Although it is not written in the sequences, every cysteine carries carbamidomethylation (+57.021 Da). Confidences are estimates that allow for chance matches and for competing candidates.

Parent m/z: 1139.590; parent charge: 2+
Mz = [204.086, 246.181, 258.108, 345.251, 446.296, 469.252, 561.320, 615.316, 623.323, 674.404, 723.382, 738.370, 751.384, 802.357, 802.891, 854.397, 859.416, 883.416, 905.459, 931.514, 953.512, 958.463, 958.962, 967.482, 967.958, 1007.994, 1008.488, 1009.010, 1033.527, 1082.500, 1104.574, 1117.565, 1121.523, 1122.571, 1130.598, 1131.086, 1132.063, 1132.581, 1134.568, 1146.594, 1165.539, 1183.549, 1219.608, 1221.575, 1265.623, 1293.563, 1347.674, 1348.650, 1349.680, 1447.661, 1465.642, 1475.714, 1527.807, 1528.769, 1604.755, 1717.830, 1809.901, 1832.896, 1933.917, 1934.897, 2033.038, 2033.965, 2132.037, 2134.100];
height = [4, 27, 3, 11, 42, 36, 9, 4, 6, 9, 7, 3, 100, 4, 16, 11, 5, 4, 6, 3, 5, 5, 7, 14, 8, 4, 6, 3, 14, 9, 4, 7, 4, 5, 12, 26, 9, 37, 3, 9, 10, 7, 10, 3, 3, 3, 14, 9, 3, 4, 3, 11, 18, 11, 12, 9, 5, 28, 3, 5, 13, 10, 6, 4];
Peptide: (+26)-RGAGTPGQPGQVSQQELDTVVK (weak, 50%)
Precursor neutral mass: 2277.165 Da
Identified fragments: {"246.181": "y2", "258.108": "int(QE)", "345.251": "y3", "446.296": "y4", "469.252": "b5", "561.320": "y5", "623.323": "b7", "674.404": "y6", "738.370": "b15 2+", "751.384": "b8", "802.891": "b16 2+", "905.459": "b10", "931.514": "y8", "958.463": "b19-H2O 2+", "958.962": "b19-NH3 2+", "967.482": "b19 2+", "1007.994": "b20-H2O 2+", "1008.488": "b20-NH3 2+", "1033.527": "b11", "1130.598": "precursor-H2O 2+", "1131.086": "precursor-NH3 2+", "1132.581": "b12", "1146.594": "y10", "1219.608": "b13", "1347.674": "b14", "1475.714": "b15", "1527.807": "y14", "1604.755": "b16", "1717.830": "b17", "1809.901": "y17", "1832.896": "b18", "1933.917": "b19", "2033.038": "b20", "2132.037": "b21"}

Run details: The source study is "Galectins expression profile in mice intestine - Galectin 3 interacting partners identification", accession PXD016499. The biological material was derived from Mus musculus. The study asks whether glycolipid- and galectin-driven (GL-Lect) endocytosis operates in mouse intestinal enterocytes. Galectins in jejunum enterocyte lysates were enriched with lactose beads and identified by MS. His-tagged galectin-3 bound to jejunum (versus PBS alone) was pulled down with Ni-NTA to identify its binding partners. Enzymatic digestion was performed using trypsin. Spectra were acquired by HCD fragmentation.